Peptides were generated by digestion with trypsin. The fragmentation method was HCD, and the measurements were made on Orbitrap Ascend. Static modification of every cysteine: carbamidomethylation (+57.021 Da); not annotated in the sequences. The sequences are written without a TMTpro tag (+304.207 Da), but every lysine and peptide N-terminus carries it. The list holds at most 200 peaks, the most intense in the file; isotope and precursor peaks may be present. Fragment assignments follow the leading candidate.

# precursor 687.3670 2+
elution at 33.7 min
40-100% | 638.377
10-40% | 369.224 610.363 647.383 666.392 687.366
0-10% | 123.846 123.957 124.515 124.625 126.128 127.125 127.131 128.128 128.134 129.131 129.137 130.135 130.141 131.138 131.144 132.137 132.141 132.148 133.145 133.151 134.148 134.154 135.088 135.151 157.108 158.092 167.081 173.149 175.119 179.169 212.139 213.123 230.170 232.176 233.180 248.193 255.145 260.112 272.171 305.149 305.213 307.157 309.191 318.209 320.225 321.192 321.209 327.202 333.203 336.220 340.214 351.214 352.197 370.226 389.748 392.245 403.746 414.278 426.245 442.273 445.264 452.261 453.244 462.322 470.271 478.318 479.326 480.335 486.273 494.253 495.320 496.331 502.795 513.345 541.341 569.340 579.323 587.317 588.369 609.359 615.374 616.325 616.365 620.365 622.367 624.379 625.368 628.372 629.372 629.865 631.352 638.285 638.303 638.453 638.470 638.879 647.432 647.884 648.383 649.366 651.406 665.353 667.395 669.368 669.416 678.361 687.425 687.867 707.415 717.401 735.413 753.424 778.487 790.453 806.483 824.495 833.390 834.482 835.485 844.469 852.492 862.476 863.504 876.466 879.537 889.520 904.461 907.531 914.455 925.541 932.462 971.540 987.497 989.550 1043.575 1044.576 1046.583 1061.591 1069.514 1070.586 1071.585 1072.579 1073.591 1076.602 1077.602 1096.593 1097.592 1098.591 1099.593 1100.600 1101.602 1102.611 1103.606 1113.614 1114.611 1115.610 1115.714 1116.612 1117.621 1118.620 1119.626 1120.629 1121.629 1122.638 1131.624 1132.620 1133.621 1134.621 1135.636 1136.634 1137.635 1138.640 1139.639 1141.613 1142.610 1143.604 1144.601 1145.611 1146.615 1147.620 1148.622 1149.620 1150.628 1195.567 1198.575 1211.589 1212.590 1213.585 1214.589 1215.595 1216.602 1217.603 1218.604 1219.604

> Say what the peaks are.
{"126.13": "reporter ion", "127.13": "reporter ion", "127.13": "reporter ion", "128.13": "reporter ion", "128.13": "reporter ion", "129.13": "reporter ion", "129.14": "reporter ion", "130.14": "reporter ion", "130.14": "reporter ion", "131.14": "reporter ion", "131.14": "reporter ion", "132.14": "reporter ion", "132.14": "reporter ion", "132.15": "reporter ion", "133.15": "reporter ion", "133.15": "reporter ion", "134.15": "reporter ion", "134.15": "reporter ion", "135.15": "reporter ion", "157.11": "y1-18", "158.09": "y1-17", "175.12": "y1", "255.15": "y2-17", "272.17": "y2", "305.21": "tag ion", "351.21": "y3-18", "352.20": "y3-17", "369.22": "y3", "370.23": "y3 13C", "403.75": "b5-98^2", "414.28": "a1", "442.27": "b1", "452.26": "y4-18", "453.24": "y4-17", "470.27": "y4", "494.25": "b6-18^2", "502.80": "b7-98^2", "513.35": "a2", "541.34": "b2", "569.34": "y5", "610.36": "b3-98", "638.38": "precursor-98^2", "638.88": "precursor-98^2 13C", "649.37": "y6-17", "666.39": "y6", "667.40": "y6 13C", "678.36": "precursor-18^2", "687.37": "precursor^2", "687.87": "precursor^2 13C", "707.42": "b4-98", "735.41": "y7-98", "806.48": "b5-98", "833.39": "y7", "834.48": "y8-98", "835.49": "y8-98 13C", "876.47": "a5", "904.46": "b5", "907.53": "b6-98", "914.46": "y8-18", "932.46": "y8", "987.50": "b6-18"}

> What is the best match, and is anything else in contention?
HVS[+79.9663]PVTPPR (confidence 0.99)

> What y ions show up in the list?
y1, y2, y3, y4, y5, y6, y7 and y8.

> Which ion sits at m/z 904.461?
Peak m/z 904.461 -> b5: the first 5 residues (HVSPV), charge 1+.